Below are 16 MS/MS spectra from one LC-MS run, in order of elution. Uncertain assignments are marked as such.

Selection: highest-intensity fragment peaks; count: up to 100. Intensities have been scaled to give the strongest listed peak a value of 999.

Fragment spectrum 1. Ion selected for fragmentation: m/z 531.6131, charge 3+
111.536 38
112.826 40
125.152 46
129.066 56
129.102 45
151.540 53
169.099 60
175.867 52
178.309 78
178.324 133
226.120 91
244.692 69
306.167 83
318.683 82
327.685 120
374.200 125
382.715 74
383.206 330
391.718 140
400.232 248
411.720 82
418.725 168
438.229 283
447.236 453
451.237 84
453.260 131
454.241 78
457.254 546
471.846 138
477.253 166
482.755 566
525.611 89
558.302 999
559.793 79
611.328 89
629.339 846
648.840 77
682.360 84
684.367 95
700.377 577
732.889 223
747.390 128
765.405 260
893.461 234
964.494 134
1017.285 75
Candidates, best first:
1) AGPARPAGSQAATGPQR (99%)
Cleavages seen: 10 of 16 | Protein's organism: Rhodotorula toruloides
Assigned peaks: 129.066 b2, 169.099 int(PA), 226.120 b3, 306.167 y6-H2O(2+), 374.200 b9-H2O(2+), 383.206 b9(2+), 400.232 y3, 438.229 b10-H2O(2+), 447.236 b10(2+), 453.260 b5, 457.254 y4, 482.755 b11(2+), 525.611 precursor-H2O(3+), 558.302 y5, 559.793 b13-H2O(2+), 611.328 y6-H2O, 629.339 y6, 648.840 y13(2+), 682.360 y7-H2O, 684.367 y14(2+), 700.377 y7, 732.889 y15(2+), 747.390 b9-H2O, 765.405 b9, 893.461 b10, 964.494 b11

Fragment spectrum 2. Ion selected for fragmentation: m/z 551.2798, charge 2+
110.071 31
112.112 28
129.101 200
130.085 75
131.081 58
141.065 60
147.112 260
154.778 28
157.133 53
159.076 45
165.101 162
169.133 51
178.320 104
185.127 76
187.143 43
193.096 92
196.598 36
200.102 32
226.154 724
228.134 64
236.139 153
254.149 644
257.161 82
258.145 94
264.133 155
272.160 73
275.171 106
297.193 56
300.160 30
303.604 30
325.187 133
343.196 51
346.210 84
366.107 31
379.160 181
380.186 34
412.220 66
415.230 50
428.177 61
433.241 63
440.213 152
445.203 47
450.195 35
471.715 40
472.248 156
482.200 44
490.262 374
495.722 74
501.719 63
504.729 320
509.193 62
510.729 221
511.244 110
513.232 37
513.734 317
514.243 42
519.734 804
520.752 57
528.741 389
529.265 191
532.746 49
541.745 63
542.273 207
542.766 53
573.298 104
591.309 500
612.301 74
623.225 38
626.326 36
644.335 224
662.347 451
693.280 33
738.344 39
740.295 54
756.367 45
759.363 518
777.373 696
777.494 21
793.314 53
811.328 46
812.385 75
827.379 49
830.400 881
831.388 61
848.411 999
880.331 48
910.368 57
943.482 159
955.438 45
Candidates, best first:
1) GTIAD[Dehydrated]ATGSAQK (85%)
Cleavages seen: 10 of 11
Assigned peaks: 129.101 y1-H2O, 130.085 y1-NH3, 131.081 a2, 141.065 b2-H2O, 147.112 y1, 157.133 int(IA-CO), 159.076 b2, 185.127 int(IA), 200.102 int(AQ), 254.149 b3-H2O, 257.161 y2-H2O, 258.145 y2-NH3, 272.160 b3, 275.171 y2, 325.187 b4-H2O, 343.196 b4, 346.210 y3, 380.186 y8(2+), 412.220 a5, 415.230 y4-H2O, 433.241 y4, 440.213 b5, 472.248 y10(2+), 490.262 y5, 511.244 b6, 542.273 precursor-H2O(2+), 542.766 precursor-NH3(2+), 573.298 y6-H2O, 591.309 y6, 612.301 b7, 644.335 y7-H2O, 662.347 y7, 738.344 b9-H2O, 759.363 y8, 812.385 y9-H2O, 827.379 b10, 830.400 y9, 943.482 y10, 955.438 b11

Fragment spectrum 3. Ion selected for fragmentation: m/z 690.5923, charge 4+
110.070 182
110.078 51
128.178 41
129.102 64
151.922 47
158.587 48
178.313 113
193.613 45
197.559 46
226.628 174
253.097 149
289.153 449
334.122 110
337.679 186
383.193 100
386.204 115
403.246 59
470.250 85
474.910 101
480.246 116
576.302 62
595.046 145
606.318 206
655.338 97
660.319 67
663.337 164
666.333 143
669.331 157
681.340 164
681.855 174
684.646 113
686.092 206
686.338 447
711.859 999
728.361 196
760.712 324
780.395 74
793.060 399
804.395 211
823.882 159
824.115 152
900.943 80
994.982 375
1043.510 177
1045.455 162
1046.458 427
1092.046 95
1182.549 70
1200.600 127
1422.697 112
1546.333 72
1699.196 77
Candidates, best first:
1) PPTSPPPPPASSSHPPISSHNNSTVNR (90%)
Cleavages seen: 11 of 26
Assigned peaks: 110.070 imm H, 383.193 b4, 474.910 y13(3+), 480.246 b5, 576.302 y5, 660.319 b14-H2O(2+), 663.337 y12(2+), 666.333 y26(4+), 669.331 b14(2+), 686.092 precursor-H2O(4+), 686.338 precursor-NH3(4+), 711.859 y13(2+), 728.361 y21(3+), 760.712 y22(3+), 780.395 y14(2+), 793.060 y23(3+), 804.395 y7, 900.943 b19-H2O(2+), 994.982 y19(2+), 1043.510 y20(2+), 1092.046 y21(2+), 1200.600 b13, 1422.697 y13

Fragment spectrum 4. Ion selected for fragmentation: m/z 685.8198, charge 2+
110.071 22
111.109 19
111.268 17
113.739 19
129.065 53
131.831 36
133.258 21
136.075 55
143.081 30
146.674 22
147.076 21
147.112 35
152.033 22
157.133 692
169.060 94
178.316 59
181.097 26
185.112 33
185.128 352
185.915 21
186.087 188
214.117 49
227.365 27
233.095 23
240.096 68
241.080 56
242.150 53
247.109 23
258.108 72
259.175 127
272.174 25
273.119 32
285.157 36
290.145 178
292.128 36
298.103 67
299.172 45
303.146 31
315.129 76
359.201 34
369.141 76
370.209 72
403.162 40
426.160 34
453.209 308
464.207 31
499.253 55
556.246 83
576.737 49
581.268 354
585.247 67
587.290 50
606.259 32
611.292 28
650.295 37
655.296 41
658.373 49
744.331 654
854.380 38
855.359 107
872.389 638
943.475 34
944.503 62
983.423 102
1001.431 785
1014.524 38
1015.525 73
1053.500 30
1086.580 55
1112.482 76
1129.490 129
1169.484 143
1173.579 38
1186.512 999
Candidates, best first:
1) ALGQEQYQYRD (50%)
2) AIGQEQYQYRD (50%)
Mass alone cannot separate the I and L versions.
Assigned peaks for the first candidate: 136.075 imm Y, 157.133 a2, 185.128 b2, 186.087 int(GQ), 240.096 int(QE-H2O), 242.150 b3, 258.108 int(QE), 273.119 y2-NH3, 290.145 y2, 292.128 int(QY), 299.172 int(LGQ), 315.129 int(GQE), 370.209 b4, 453.209 y3, 499.253 b5, 556.246 y8-H2O(2+), 581.268 y4, 585.247 y9-NH3(2+), 611.292 int(YQYR), 650.295 y10(2+), 744.331 y5, 854.380 y6-H2O, 855.359 y6-NH3, 872.389 y6, 983.423 y7-H2O, 1001.431 y7, 1129.490 y8, 1169.484 y9-NH3, 1186.512 y9

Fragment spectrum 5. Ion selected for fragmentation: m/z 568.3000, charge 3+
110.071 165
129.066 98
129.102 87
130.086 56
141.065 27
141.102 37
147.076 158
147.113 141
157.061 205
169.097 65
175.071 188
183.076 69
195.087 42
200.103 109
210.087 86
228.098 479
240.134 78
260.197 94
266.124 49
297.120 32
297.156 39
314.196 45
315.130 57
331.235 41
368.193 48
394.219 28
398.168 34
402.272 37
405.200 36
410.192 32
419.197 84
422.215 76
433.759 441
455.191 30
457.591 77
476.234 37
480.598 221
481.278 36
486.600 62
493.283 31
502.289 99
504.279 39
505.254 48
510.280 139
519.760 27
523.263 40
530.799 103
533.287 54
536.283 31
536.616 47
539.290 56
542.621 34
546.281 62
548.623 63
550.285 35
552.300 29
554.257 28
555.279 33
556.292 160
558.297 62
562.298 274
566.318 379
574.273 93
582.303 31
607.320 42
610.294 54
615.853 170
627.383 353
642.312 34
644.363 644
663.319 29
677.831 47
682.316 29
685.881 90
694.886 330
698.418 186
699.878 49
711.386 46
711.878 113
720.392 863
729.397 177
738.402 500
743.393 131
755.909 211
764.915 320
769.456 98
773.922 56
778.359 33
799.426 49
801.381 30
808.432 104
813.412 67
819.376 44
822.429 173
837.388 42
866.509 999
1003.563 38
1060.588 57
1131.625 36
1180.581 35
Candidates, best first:
1) SSAS[Dehydrated]TGVAGHPAAPGAAALK (45%)
2) SS[Dehydrated]ASTGVAGHPAAPGAAALK (25%)
3) S[Dehydrated]SASTGVAGHPAAPGAAALK (5%)
Positional isomers that this scan does not fully resolve.
Assigned peaks for the first candidate: 110.071 imm H, 129.066 int(AG), 129.102 y1-H2O, 130.086 y1-NH3, 141.065 int(AS[Dehydrated]), 141.102 int(PA-CO), 147.076 a2, 147.113 y1, 157.061 b2-H2O, 169.097 int(PA), 175.071 b2, 195.087 int(GH), 200.103 int(GAA), 228.098 b3-H2O, 240.134 int(PAA), 260.197 y2, 266.124 int(AGH), 297.120 b4-H2O, 297.156 int(AAPG), 314.196 y7(2+), 315.130 b4, 331.235 y3, 368.193 int(PGAAA), 398.168 b5-H2O, 402.272 y4, 410.192 b10-H2O(2+), 419.197 b10(2+), 433.759 y10(2+), 455.191 b6-H2O, 481.278 int(PGAAAL), 486.600 y17(3+), 502.289 y11(2+), 510.280 y18(3+), 530.799 y12(2+), 539.290 y19(3+), 554.257 b7-H2O, 562.298 precursor-H2O(3+), 566.318 y13(2+), 615.853 y14(2+), 627.383 y7, 642.312 b16-H2O(2+), 644.363 y15(2+), 677.831 b17-H2O(2+), 682.316 b9-H2O, 685.881 y16-H2O(2+), 694.886 y16(2+), 698.418 y8, 720.392 y17-H2O(2+), 729.397 y17(2+), 755.909 y18-H2O(2+), 764.915 y18(2+), 769.456 y9, 799.426 y19-H2O(2+), 808.432 y19(2+), 819.376 b10-H2O, 837.388 b10, 866.509 y10, 1003.563 y11, 1060.588 y12, 1131.625 y13

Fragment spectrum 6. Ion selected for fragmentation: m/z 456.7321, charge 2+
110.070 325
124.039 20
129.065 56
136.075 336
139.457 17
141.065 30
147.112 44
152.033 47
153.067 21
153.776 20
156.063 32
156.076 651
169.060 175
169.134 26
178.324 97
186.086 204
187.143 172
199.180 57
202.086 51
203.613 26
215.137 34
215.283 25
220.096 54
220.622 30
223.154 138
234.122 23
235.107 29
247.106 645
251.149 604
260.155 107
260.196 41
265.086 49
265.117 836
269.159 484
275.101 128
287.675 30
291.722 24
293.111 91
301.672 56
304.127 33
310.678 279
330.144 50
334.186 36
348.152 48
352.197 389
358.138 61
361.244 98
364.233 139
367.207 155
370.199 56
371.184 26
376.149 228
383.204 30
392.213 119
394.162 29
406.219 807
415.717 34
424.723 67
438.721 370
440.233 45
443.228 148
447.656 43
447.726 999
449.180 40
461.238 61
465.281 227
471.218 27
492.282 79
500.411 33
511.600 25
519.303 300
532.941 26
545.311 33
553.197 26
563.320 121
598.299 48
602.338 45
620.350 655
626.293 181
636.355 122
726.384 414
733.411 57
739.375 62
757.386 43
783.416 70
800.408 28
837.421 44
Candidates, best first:
1) EYTIHLH (99%)
Cleavages seen: 6 of 6
Assigned peaks: 110.070 imm H, 136.075 imm Y, 156.076 y1, 187.143 int(TI-CO), 215.137 int(TI), 251.149 y2-H2O, 260.155 y4(2+), 265.117 a2, 269.159 y2, 275.101 b2-H2O, 293.111 b2, 301.672 y5-H2O(2+), 310.678 y5(2+), 334.186 int(TIH-H2O), 352.197 int(TIH), 364.233 int(IHL), 376.149 b3-H2O, 383.204 y6-H2O(2+), 392.213 y6(2+), 394.162 b3, 406.219 y3, 447.726 precursor-H2O(2+), 465.281 int(TIHL), 519.303 y4, 602.338 y5-H2O, 620.350 y5, 626.293 b5-H2O, 739.375 b6-H2O, 757.386 b6, 783.416 y6

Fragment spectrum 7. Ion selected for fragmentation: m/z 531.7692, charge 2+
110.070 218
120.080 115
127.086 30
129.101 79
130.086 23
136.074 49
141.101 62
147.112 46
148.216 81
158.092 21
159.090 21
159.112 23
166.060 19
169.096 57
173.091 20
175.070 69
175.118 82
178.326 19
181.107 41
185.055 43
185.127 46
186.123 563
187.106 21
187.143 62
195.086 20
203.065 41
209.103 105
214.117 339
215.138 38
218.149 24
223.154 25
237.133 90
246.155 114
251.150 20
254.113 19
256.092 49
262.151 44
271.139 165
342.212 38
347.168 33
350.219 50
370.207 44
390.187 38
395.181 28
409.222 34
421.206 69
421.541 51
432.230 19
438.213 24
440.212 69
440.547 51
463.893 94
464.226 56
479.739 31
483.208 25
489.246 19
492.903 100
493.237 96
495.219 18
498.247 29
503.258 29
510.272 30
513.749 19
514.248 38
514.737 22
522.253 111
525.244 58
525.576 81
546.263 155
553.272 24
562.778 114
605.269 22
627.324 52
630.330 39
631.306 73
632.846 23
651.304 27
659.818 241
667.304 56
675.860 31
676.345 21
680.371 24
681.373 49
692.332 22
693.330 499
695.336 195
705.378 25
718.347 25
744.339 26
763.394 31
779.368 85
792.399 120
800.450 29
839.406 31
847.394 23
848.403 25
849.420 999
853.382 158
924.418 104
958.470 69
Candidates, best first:
1) NVGVFGQN[Deamidated]AR (55%)
2) NVGVFGQ[Deamidated]NAR (45%)
Positional isomers that this scan does not fully resolve.
Assigned peaks for the first candidate: 120.080 imm F, 158.092 y1-NH3, 175.118 y1, 186.123 a2, 214.117 b2, 246.155 y2, 254.113 b3-NH3, 271.139 b3, 342.212 a4, 347.168 y6(2+), 370.207 b4, 489.246 y4, 546.263 y5, 693.330 y6, 792.399 y7, 849.420 y8

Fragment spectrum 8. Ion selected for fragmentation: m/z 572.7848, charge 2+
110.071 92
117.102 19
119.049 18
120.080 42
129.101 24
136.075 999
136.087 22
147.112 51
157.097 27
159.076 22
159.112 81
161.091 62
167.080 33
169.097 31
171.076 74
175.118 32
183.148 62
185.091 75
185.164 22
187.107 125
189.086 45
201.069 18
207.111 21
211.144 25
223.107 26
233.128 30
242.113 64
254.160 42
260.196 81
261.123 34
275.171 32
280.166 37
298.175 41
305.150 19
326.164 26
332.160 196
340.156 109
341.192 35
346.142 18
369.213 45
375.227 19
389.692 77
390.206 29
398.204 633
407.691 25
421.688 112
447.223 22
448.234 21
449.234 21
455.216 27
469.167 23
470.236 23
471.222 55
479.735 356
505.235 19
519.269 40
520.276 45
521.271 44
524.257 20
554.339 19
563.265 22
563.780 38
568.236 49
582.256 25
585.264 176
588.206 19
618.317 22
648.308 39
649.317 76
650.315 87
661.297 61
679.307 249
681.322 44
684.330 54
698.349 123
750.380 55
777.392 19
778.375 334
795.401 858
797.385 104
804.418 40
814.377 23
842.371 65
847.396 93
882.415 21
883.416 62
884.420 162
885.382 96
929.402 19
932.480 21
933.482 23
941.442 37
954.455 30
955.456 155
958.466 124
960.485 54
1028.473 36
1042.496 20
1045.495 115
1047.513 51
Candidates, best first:
1) PSIYGHDDIK (75%)
Assigned peaks: 110.071 imm H, 129.101 y1-H2O, 136.075 imm Y, 147.112 y1, 157.097 a2, 167.080 b2-H2O, 185.091 b2, 260.196 y2, 280.166 b3-H2O, 298.175 b3, 305.150 y5-H2O(2+), 375.227 y3, 524.257 y9(2+), 563.780 precursor-H2O(2+), 684.330 y6, 847.396 y7, 885.382 b8, 960.485 y8, 1047.513 y9

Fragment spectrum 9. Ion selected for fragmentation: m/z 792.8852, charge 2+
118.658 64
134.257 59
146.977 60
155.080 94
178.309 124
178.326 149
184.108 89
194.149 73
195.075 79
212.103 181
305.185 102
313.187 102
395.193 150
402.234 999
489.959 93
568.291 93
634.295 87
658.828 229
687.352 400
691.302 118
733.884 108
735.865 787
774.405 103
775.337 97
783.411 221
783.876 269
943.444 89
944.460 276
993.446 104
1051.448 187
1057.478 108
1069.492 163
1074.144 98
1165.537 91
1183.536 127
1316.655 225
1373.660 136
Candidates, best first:
1) NPGPFQQEN[Deamidated]GIPGTK (75%)
2) NPGPFQQ[Deamidated]ENGIPGTK (10%)
Positional isomers that this scan does not fully resolve.
Assigned peaks for the first candidate: 155.080 int(PG), 184.108 a2, 195.075 b2-NH3, 212.103 b2, 305.185 y3, 402.234 y4, 658.828 y12(2+), 687.352 y13(2+), 735.865 y14(2+), 783.876 precursor-H2O(2+), 944.460 y9, 1165.537 b11-H2O, 1183.536 b11, 1316.655 y12, 1373.660 y13

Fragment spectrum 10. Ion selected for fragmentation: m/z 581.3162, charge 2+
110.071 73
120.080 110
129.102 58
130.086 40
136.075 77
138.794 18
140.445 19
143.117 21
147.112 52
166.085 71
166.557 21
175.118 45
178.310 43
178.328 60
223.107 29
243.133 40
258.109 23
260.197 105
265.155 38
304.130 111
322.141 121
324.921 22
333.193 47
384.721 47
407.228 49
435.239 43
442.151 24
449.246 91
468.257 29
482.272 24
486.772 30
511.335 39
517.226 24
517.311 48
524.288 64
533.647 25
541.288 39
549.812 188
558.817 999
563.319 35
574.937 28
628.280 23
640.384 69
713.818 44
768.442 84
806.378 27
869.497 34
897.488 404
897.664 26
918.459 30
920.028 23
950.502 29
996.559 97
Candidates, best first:
1) IRQLEQEVF (95%)
Cleavages seen: 5 of 8
Assigned peaks: 120.080 imm F, 166.085 y1, 265.155 y2, 384.721 b6(2+), 449.246 b7(2+), 511.335 b4, 640.384 b5, 768.442 b6, 897.488 b7, 996.559 b8

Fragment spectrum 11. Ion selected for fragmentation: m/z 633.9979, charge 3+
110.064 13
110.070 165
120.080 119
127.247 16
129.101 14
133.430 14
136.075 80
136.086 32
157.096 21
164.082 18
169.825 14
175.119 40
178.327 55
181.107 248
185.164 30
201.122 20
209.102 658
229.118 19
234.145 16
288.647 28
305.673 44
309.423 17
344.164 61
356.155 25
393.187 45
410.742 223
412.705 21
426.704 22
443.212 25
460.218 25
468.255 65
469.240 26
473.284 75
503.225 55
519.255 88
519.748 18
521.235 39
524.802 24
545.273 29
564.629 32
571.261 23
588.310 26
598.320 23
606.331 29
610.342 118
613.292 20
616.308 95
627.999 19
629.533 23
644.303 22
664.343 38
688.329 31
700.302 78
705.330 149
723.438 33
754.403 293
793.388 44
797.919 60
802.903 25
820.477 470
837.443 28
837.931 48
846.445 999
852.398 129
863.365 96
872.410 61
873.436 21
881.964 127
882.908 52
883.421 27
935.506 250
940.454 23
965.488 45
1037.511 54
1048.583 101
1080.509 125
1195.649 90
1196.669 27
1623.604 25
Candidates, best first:
1) HAPSPSQFIDPIHNIAR (99%)
Cleavages seen: 11 of 16
Assigned peaks: 110.070 imm H, 120.080 imm F, 175.119 y1, 181.107 a2, 201.122 int(ID-CO), 209.102 b2, 229.118 int(ID), 305.673 y5(2+), 344.164 b7-H2O(2+), 393.187 b4, 410.742 y7(2+), 426.704 b8(2+), 460.218 int(PSQF), 468.255 y8(2+), 473.284 y4, 524.802 y9(2+), 564.629 y15(3+), 588.310 y16(3+), 610.342 y5, 627.999 precursor-H2O(3+), 644.303 int(PSPSQF), 688.329 int(PSQFID), 705.330 b7, 754.403 y13(2+), 797.919 y14(2+), 820.477 y7, 837.443 y15-H2O(2+), 837.931 y15-NH3(2+), 846.445 y15(2+), 852.398 b8, 881.964 y16(2+), 935.506 y8, 965.488 b9, 1048.583 y9, 1080.509 b10, 1195.649 y10

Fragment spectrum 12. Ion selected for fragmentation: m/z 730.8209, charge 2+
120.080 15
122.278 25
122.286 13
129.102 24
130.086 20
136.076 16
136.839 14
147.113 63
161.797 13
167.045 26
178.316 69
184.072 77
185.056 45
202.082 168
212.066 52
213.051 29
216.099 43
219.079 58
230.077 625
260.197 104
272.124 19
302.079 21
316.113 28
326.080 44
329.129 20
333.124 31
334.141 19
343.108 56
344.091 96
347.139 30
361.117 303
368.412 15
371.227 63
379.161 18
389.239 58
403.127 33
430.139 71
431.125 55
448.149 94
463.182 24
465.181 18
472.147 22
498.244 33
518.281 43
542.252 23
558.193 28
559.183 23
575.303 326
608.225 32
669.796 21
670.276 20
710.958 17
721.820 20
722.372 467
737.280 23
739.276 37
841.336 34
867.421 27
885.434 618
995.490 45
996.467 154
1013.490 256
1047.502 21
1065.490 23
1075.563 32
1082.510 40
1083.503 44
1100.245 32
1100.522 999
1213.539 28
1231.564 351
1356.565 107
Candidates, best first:
1) NDMSQYFGEQ[Deamidated]LK (99%)
Cleavages seen: 10 of 11
Assigned peaks: 120.080 imm F, 129.102 y1-H2O, 130.086 y1-NH3, 136.076 imm Y, 147.113 y1, 202.082 a2, 212.066 b2-H2O, 213.051 b2-NH3, 216.099 int(SQ), 219.079 int(MS), 230.077 b2, 260.197 y2, 316.113 int(GEQ[Deamidated]), 329.129 int(MSQ-H2O), 333.124 a3, 334.141 int(FGE), 343.108 b3-H2O, 344.091 b3-NH3, 347.139 int(MSQ), 361.117 b3, 371.227 y3-H2O, 379.161 int(SQY), 389.239 y3, 430.139 b4-H2O, 431.125 b4-NH3, 448.149 b4, 463.182 int(FGEQ[Deamidated]), 498.244 y8-H2O(2+), 518.281 y4, 542.252 y9-NH3(2+), 558.193 b5-H2O, 559.183 b5-NH3, 575.303 y5, 721.820 precursor-H2O(2+), 722.372 y6, 739.276 b6, 867.421 y7-H2O, 885.434 y7, 995.490 y8-H2O, 996.467 y8-NH3, 1013.490 y8, 1082.510 y9-H2O, 1083.503 y9-NH3, 1100.522 y9, 1231.564 y10

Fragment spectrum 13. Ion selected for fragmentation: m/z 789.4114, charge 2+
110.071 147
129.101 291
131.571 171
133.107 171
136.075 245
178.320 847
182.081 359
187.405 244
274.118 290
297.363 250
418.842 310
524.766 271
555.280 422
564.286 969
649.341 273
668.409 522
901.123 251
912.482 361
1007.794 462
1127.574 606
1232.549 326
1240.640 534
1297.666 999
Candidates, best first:
1) RAVELVDENTIGVY (90%)
Cleavages seen: 6 of 13 | Protein's organism: Rhodotorula toruloides
Assigned peaks: 136.075 imm Y, 182.081 y1, 555.280 b10-H2O(2+), 564.286 b10(2+), 649.341 b12(2+), 668.409 b6, 912.482 b8, 1127.574 b10, 1240.640 b11, 1297.666 b12

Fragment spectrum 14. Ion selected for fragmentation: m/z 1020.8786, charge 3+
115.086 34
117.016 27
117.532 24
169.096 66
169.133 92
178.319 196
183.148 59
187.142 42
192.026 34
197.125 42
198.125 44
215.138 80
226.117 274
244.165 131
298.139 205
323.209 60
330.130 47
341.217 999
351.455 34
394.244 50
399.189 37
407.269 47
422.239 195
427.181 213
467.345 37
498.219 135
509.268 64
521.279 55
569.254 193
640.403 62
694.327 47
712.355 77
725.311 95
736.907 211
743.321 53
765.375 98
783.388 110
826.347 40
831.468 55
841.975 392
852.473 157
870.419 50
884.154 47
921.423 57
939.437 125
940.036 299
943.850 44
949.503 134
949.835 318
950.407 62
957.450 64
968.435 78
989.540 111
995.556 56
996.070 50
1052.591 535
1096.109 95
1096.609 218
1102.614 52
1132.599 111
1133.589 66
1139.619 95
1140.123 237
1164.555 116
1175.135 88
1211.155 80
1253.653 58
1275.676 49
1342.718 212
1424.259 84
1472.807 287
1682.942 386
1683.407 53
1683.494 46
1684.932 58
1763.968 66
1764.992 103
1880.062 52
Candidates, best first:
1) LTPAEEAASSPQPVPLPSSVLHPDSLVPPK (90%)
Cleavages seen: 14 of 29 | Protein's organism: Rhodotorula toruloides
Assigned peaks: 169.096 int(PA), 187.142 a2, 197.125 b2-H2O, 198.125 int(PQ-CO), 215.138 b2, 226.117 int(PQ), 244.165 y2, 298.139 int(PAE), 323.209 y3-H2O, 330.130 int(AEE), 341.217 y3, 399.189 int(TPAE), 422.239 int(PQPV), 427.181 int(PAEE), 498.219 int(PAEEA), 569.254 int(PAEEAA), 640.403 y6, 712.355 b7, 736.907 y14(2+), 765.375 b8-H2O, 783.388 b8, 841.975 y16(2+), 852.473 y8, 870.419 b9, 939.437 b10-H2O, 940.036 y18(2+), 949.503 y28(3+), 949.835 y28(3+)+i, 957.450 b10, 989.540 y9, 995.556 y19-NH3(2+), 1052.591 y20(2+), 1096.109 y21(2+), 1096.609 y21(2+)+i, 1102.614 y10, 1139.619 y22(2+), 1140.123 y22(2+)+i, 1164.555 b12-H2O, 1175.135 y23(2+), 1472.807 y14, 1682.942 y16, 1764.992 y17-NH3

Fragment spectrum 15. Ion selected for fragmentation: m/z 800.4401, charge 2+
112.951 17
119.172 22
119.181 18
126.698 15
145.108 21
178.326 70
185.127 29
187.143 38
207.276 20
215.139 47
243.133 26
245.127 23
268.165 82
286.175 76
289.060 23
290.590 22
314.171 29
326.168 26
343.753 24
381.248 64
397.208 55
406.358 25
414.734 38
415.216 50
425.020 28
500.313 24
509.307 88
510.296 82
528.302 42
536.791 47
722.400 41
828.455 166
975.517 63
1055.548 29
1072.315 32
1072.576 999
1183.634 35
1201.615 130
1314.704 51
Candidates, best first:
1) ALTLEPFPSQLVER (90%)
Cleavages seen: 6 of 13
Assigned peaks: 185.127 b2, 187.143 int(LT-CO), 215.139 int(LT), 243.133 int(LE), 245.127 int(PF), 268.165 b3-H2O, 286.175 b3, 381.248 b4-H2O, 414.734 y7(2+), 528.302 b5, 536.791 y9(2+), 828.455 y7, 975.517 y8, 1055.548 y9-NH3, 1072.576 y9, 1201.615 y10, 1314.704 y11

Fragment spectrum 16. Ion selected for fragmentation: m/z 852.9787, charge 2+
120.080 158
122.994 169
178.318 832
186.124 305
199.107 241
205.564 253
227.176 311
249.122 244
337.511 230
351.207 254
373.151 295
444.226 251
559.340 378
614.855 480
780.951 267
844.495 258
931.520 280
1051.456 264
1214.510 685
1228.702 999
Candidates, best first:
1) LLSYPSLSPTSLASLR (90%)
Cleavages seen: 4 of 15
Assigned peaks: 227.176 b2, 614.855 y12(2+), 844.495 y8, 931.520 y9, 1228.702 y12

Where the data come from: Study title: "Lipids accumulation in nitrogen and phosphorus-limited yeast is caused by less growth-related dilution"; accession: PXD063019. Species listed for the study: Yarrowia lipolytica and Rhodotorula toruloides. Digestion enzyme: trypsin. Dissociation method: HCD.